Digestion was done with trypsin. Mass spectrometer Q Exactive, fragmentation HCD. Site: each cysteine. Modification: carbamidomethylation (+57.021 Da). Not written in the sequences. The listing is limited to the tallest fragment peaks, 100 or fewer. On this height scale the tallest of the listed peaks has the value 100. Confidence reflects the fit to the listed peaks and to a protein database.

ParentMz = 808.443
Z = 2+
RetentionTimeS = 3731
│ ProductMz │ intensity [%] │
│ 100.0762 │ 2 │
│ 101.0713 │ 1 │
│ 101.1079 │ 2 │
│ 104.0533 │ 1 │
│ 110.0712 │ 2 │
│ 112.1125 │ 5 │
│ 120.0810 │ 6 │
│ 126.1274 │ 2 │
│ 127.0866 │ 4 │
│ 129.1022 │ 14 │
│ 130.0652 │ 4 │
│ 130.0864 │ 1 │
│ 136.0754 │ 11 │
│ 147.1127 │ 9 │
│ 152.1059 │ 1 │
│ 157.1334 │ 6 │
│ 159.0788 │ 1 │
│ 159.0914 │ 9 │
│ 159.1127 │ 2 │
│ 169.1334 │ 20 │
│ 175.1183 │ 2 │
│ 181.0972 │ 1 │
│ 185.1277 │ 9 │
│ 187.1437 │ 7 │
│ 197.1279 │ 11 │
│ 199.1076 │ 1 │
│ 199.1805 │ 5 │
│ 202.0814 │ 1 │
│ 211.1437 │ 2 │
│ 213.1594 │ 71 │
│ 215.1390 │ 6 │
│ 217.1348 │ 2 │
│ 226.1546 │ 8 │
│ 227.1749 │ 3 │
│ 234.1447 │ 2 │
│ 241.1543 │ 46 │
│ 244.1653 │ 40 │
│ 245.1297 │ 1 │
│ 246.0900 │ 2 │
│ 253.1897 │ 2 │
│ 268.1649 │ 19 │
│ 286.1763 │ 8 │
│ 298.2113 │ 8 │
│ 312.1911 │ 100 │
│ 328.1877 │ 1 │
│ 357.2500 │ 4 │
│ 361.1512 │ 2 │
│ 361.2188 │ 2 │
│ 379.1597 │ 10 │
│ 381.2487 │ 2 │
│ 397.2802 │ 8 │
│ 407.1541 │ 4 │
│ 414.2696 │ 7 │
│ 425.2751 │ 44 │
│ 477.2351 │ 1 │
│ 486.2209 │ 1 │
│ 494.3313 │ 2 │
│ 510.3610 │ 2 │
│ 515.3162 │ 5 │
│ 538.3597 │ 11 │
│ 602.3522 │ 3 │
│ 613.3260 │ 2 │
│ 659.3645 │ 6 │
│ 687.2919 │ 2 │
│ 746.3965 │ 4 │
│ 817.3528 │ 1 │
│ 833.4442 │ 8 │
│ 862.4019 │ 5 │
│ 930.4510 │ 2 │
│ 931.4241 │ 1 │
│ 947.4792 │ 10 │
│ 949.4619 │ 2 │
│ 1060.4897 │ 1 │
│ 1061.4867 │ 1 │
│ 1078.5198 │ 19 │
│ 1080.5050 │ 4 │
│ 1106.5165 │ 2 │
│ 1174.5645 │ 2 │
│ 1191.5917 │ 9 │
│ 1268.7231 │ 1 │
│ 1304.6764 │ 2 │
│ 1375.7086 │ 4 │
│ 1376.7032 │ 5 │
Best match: (+26.02)-TIALIMNSSGSTGLPK (high, 90%)
PTMs: an acetaldehyde adduct on the N-terminus
Calculated monoisotopic mass: 1614.8651 Da
Bond coverage: 14 of 15
Neutral mass: 1614.871 Da
Residues whose order the peaks leave open: T1-I2
Assignments: y1 at 147.1127 | y2 at 244.1653 | y3 at 357.2500 | y4 at 414.2696 | y5 at 515.3162 | y6 at 602.3522 | y7 at 659.3645 | y8 at 746.3965 | y9 at 833.4442 | y10 at 947.4792 | y11 at 1078.5198 | y12 at 1191.5917 | y13 at 1304.6764 | y14 at 1375.7086 | b2 at 241.1543 | b3 at 312.1911 | b4 at 425.2751 | b5 at 538.3597 | y1-H2O at 129.1022 | y1-NH3 at 130.0864 | y2-H2O at 226.1546 | y10-NH3 at 930.4510 | y11-NH3 at 1061.4867 | y12-NH3 at 1174.5645 | a1 at 100.0762 | a2 at 213.1594 | a4 at 397.2802 | a5 at 510.3610 | int IA-CO at 157.1334 | int IA at 185.1277 | int LI-CO at 199.1805 | int NS at 202.0814 | int LP at 211.1437 | int IM-CO at 217.1348 | int LI at 227.1749 | int IM at 245.1297 | int MN at 246.0900 | int GLP at 268.1649 | int IAL at 298.2113 | K immonium at 101.1079 | M immonium at 104.0533 | y14 13C at 1376.7032